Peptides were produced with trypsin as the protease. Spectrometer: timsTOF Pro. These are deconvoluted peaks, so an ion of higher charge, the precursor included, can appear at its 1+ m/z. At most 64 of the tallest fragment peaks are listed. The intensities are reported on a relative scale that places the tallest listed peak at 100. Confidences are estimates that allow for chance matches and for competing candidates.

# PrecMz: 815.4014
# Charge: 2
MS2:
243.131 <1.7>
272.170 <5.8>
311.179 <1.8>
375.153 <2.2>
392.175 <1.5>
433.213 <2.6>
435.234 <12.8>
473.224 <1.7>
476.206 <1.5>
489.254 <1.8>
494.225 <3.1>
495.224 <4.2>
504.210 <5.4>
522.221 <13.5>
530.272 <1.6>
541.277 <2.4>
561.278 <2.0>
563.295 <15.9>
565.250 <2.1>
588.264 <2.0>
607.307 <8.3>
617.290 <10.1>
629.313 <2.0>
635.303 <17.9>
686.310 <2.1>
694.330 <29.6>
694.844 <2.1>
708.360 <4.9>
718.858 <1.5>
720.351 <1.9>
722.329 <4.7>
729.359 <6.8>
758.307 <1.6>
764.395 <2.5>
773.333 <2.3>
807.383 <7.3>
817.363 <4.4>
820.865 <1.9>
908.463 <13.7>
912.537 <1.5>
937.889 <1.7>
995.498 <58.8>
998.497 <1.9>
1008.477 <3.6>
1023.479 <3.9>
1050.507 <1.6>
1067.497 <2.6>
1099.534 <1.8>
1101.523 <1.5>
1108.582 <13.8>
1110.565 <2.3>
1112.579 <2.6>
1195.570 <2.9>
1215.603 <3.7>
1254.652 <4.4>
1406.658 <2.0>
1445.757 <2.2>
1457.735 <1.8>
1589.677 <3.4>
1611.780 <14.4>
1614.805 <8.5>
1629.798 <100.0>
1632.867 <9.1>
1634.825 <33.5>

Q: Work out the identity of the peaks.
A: 272.170: y2; 375.153: b4; 433.213: int. SK[hydroxyisobutyryl]M; 435.234: y3; 489.254: y7-H2O++; 494.225: a5; 504.210: b5-H2O; 522.221: b5; 563.295: y4; 607.307: a6; 617.290: b6-H2O; 635.303: b6; 694.330: y5; 720.351: y11-H2O++; 722.329: b7; 729.359: y11++; 908.463: y6; 995.498: y7; 1067.497: b9; 1108.582: y8; 1195.570: b10; 1457.735: y11; 1629.798: precursor

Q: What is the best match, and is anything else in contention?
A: TASDFISK[hydroxyisobutyryl]MQYPR [0.90]

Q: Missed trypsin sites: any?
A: None.

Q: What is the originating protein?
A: Gelsolin (Gsn, P13020), residues 359 to 371.

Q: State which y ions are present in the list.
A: y2, y3, y4, y5, y6, y7, y8 and y11.